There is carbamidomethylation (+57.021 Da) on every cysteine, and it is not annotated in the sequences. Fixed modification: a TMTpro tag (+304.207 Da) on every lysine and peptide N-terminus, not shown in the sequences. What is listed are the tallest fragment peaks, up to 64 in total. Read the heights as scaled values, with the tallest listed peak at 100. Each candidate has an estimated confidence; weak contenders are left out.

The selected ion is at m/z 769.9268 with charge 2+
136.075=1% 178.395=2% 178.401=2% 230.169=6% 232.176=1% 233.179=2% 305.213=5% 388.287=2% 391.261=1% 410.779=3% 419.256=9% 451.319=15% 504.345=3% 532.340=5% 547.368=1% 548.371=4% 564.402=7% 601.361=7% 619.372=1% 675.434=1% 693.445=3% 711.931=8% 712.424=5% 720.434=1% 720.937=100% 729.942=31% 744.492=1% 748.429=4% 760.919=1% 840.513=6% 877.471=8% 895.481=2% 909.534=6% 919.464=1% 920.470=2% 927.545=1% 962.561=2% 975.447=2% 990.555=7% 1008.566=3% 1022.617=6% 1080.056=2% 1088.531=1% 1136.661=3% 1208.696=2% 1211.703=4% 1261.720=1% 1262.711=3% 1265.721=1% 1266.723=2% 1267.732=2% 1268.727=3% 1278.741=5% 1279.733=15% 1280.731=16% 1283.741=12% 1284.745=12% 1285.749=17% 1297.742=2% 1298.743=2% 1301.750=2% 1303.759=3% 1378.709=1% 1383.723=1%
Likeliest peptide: NLS[Phospho]FEIK
Chance of being right: 99%
Other candidates: none in contention
PTMs: phosphorylation on S3
Elemental formula: C55[13C]14H114N11[15N]4O21P
Calculated mass: 1537.8402 Da
Precursor mass error: -0.8 ppm
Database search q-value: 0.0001
Protein match: Tyrosine-protein phosphatase non-receptor type 12 (PTPN12, Q05209)
Location: 433-439
Neutral mass: 1537.839 Da
Fragment annotation:
* 305.213 = whole tag
* 391.261 = a(1)
* 419.256 = b(1)
* 451.319 = y(1)
* 504.345 = a(2)
* 532.340 = b(2)
* 564.402 = y(2)
* 601.361 = b(3)-H3PO4
* 675.434 = y(3)-H2O
* 693.445 = y(3)
* 720.937 = precursor-H3PO4++
* 748.429 = b(4)-H3PO4
* 760.919 = precursor-H2O++
* 840.513 = y(4)
* 877.471 = b(5)-H3PO4
* 909.534 = y(5)-H3PO4
* 975.447 = b(5)
* 990.555 = b(6)-H3PO4
* 1022.617 = y(6)-H3PO4
* 1088.531 = b(6)

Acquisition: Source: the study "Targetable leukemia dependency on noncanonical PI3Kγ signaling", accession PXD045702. Sample from Homo sapiens. Sample details: extract: phosphopeptide enrichment (Fe-NTA). Proteolysis was carried out with trypsin. Mass spectrometer: Orbitrap Fusion Lumos. Fragmentation method: HCD.